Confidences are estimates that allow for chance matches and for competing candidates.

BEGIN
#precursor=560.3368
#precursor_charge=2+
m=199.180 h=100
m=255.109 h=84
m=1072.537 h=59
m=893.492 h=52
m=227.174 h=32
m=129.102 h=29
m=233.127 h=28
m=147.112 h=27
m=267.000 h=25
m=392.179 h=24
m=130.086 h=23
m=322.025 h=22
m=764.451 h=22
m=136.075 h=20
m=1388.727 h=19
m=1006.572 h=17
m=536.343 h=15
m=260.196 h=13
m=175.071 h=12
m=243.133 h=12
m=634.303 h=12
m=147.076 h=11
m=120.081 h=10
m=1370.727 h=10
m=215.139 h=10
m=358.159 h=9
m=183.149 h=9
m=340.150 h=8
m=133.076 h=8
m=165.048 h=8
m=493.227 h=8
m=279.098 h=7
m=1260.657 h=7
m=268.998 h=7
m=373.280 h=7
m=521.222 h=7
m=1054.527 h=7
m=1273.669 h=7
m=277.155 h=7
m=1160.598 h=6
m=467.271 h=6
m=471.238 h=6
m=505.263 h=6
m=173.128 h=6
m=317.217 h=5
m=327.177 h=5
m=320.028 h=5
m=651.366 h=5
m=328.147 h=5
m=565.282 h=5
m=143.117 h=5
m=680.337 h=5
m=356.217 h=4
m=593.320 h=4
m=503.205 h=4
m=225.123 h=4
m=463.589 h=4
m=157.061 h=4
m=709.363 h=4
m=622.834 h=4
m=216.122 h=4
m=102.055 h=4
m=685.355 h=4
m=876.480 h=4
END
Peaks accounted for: 102.055 E immonium | 129.102 y1-H2O | 130.086 y1-NH3 | 136.075 Y immonium | 147.112 y1 | 199.180 a2 | 227.174 b2 | 260.196 y2 | 340.150 int. ELD-H2O | 356.217 b3 | 358.159 int. ELD | 373.280 y3 | 392.179 int. LDY | 505.263 int. LDYL | 521.222 int. ELDY | 536.343 y4 | 651.366 y5 | 764.451 y6 | 893.492 y7 | 1006.572 y8
Best hit: ILELDYLLK
Probability: 99%
Modified residues: none; Formula: C54H90N10O15; Calculated monoisotopic mass: 1118.6587 Da; Mass error: +0.3 ppm; Matched intensity: 46%; From protein: ATP-binding cassette long-chain fatty acid transporter (DASC09_036540, A0AAV5QPF0); Protein positions: 569-577; Observed mass: 1118.659 Da

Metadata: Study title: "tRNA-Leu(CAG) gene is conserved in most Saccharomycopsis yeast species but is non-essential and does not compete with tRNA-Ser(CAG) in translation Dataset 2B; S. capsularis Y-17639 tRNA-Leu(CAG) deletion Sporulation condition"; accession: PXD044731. The sample material stems from Saccharomycopsis capsularis. The sample: strain: NRRL Y-17639; genotype: tRNA-Leu(CAG) deletion; material: cells; treatment: sporulation condition; medium: YM agar; time: 24 days at 25 °C. The protein sample was treated with trypsin for digestion. The peptides were measured on Q Exactive. Processing: isotope clusters collapsed and converted to charge 1; other peaks left as measured.